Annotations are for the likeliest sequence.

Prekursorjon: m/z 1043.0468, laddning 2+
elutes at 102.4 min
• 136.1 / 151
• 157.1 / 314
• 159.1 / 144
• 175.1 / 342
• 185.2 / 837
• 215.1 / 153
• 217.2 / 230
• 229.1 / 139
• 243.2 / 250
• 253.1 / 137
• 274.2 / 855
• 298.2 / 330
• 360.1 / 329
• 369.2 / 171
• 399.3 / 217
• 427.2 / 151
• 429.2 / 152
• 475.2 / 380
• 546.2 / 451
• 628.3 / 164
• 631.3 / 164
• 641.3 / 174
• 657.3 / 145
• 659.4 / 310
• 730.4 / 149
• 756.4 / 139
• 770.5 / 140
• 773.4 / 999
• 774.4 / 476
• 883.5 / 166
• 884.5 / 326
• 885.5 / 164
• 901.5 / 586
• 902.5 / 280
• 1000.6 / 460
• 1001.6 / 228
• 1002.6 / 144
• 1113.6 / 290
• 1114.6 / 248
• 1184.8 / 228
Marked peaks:
  175.1 y1 +R
  274.2 y2 +V
  773.4 y7
  1000.6 y9 +VQ
  1113.6 y10 +L
  185.2 b2 +LA
  298.2 b3 +L
  427.2 b4 +E
  659.4 y6-17
  756.4 y7-17
  641.3 y12-18^2
  157.1 a2
  399.3 a4
  883.5 b8-18 or y8-18
  901.5 y8 or b8
  1184.8 y11 or b11
  774.4 y7+i
  1001.6 y9+i
  1114.6 y10+i
Match: LALEPFDDALVQPSSIDVR (99%)
Formula: C93H149N23O31
Theoretical neutral mass: 2084.0790 Da
Precursor mass error: +0.0 ppm
Intensity explained: 63%
Cleavages seen: 8 of 18
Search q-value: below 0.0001
Protein: dCTP deaminase, dUMP-forming (dcd, A0QQ98)
Taxon: Mycolicibacterium smegmatis
Neutral mass: 2084.079 Da
Order not fixed by the main ion series: L1-A2, P5-A9, V11-Q12, P13-D17

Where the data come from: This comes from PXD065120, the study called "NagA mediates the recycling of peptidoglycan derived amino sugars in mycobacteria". The sample was sourced from Mycolicibacterium smegmatis. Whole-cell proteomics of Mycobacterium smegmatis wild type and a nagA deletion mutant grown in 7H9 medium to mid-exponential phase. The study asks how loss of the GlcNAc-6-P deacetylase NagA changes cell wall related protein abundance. Digest: trypsin. Source instrument: Orbitrap Fusion. Fragments were measured at unit resolution, so match them within 0.5 m/z.